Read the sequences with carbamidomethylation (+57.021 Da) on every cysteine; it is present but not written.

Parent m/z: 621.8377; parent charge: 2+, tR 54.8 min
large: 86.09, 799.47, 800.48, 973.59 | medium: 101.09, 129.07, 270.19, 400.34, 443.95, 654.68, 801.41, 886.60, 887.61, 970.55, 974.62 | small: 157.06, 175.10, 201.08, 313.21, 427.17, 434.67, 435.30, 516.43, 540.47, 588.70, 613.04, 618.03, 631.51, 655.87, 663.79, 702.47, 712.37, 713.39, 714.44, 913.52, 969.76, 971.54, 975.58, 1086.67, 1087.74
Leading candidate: GVISSPADELVR, 0.99
Calculated mass: 1241.6616 Da | Error: -0.6 ppm | Matched intensity: 70% | Bond coverage: 9 of 11 | Source protein: Transmembrane protein (TGME49_258860, A0A125YTH2) | Protein positions: 831-842 | Taxon: Toxoplasma gondii | Measured neutral mass: 1241.661 Da
Fragment assignments:
y(7)	799.47
y(7) 13C	800.48
immonium L/I	86.09
y(9)	973.59
y(9) 13C	974.62
a(2)	129.07
y(8)	886.60
y(7)++	400.34
b(3)	270.19
y(8)++	443.95
y(8) 13C	887.61
b(2)	157.06
y(1)	175.10
y(10)	1086.67
y(4)	516.43
b(10)	969.76
y(6)	702.47
y(5)	631.51
b(5)-NH3	427.17
parent-H2O++	613.04
y(8)-H2O++	434.67

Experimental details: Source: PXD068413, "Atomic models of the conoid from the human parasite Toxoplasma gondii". The sample analysed here came from Toxoplasma gondii. Cryo-EM structures of the Toxoplasma gondii conoid complexes were determined and conoid proteins identified. Proteomics of isolated conoid preparations (gel-separated, pooled sections) supported protein identification; a single run is deposited. The proteins underwent trypsin digestion. The instrument in this experiment was Orbitrap Eclipse. Fragment tolerance: 0.5 m/z.